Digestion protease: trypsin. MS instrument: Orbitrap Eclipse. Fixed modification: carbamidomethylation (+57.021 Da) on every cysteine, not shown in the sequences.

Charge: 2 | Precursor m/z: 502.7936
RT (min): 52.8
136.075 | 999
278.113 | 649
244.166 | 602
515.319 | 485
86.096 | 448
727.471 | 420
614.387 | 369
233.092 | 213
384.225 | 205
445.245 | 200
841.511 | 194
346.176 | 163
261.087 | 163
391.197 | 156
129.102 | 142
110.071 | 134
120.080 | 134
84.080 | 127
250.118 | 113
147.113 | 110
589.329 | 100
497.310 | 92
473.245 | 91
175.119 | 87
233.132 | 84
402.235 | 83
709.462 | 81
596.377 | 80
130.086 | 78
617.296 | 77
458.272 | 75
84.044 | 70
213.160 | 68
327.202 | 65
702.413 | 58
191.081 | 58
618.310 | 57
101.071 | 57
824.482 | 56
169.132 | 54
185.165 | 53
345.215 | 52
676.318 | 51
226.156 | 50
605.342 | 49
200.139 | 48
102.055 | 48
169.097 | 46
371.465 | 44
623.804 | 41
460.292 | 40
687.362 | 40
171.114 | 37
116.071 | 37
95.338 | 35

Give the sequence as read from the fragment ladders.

The precursor's neutral mass is 1003.573 Da, given m/z 502.7936 and charge 2+.

For the y series, read from the C-terminus and start from water plus a proton (19.018):
y1 147.113: +128.095 = K
y2 244.166: +97.053 = P
y3 345.215: +101.049 = T
y4 402.235: +57.020 = G
y5 515.319: +113.084 = L/I
y6 614.387: +99.068 = V
y7 727.471: +113.084 = L/I
y8 841.511: +114.040 = N
From the final y ion to the full peptide (MH+): 163.07 = Y

b ladder, read from the N-terminal end, beginning with a proton (1.007):
b2 278.113: +277.106 = a gap (could be N + Y, in either order)
b3 391.197: +113.084 = L/I

With a calculated mass of 1003.570 Da, YNLVLGTPK is the matched peptide. These steps cannot tell L from I.

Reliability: secure, 99%
Interpreted peaks: imm. K-NH3 84.08, imm. L/I 86.10, y1-H2O 129.10, y1-NH3 130.09, imm. Y 136.08, y1 147.11, int(LG) 171.11, int(LV-CO) 185.17, int(LV) 213.16, y2-H2O 226.16, y2 244.17, a2 250.12, b2-NH3 261.09, b2 278.11, y3-H2O 327.20, y3 345.22, y4-H2O 384.23, b3 391.20, y4 402.24, y5-H2O 497.31, y5 515.32, y6-H2O 596.38, y6 614.39, y7-H2O 709.46, y7 727.47, y8-NH3 824.48, y8 841.51